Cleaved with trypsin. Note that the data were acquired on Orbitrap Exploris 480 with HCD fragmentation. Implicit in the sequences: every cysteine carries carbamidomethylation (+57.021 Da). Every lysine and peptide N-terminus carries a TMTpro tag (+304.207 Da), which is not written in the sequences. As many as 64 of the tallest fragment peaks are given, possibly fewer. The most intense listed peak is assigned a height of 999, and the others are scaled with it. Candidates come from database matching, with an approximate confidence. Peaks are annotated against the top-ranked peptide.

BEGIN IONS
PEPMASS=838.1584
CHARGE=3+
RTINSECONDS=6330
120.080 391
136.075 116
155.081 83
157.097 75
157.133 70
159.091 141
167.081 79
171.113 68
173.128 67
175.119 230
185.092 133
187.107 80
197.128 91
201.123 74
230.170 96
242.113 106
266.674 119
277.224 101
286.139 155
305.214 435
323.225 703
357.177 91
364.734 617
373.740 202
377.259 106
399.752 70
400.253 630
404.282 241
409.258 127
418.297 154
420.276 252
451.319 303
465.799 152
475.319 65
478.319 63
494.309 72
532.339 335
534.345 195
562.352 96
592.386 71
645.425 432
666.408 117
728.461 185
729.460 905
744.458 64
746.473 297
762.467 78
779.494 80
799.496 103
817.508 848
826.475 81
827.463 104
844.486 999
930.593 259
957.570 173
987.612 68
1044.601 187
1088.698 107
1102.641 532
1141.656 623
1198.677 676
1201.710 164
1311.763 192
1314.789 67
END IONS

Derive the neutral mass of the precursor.
2511.453 Da, which is the difference m/z − 1.00728 multiplied by 3.

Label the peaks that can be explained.
* 175.12 = y1
* 729.46 = y7
* 844.49 = y8
* 957.57 = y9
* 1044.60 = y10
* 1141.66 = y11
* 1198.68 = y12
* 1311.76 = y13
* 404.28 = b1
* 532.34 = b2
* 645.43 = b3
* 746.47 = b4
* 817.51 = b5
* 930.59 = b6
* 987.61 = b7
* 1102.64 = b8
* 1201.71 = b9
* 1314.79 = b10
* 826.48 = y8-H2O
* 827.46 = y8-NH3
* 728.46 = b4-H2O
* 799.50 = b5-H2O
* 155.08 = GP internal
* 157.10 = PS-CO internal
* 167.08 = PS-H2O internal
* 171.11 = IG internal
* 173.13 = SI-CO internal
* 185.09 = PS internal
* 201.12 = SI internal
* 242.11 = GPS internal
* 286.14 = IGD internal
* 357.18 = AIGD internal
* 305.21 = whole tag

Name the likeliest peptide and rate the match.
1) VQITAIGDVLGPSIN[Deamidated]GLASLIR | secure, 99%

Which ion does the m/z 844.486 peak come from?
Ion y8 is the peak at m/z 844.486: the last 8 residues (NGLASLIR), charge 1+.

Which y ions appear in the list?
y1, y7, y8, y9, y10, y11, y12 and y13.

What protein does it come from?
CD109 antigen (CD109, Q6YHK3), residues 895 to 916.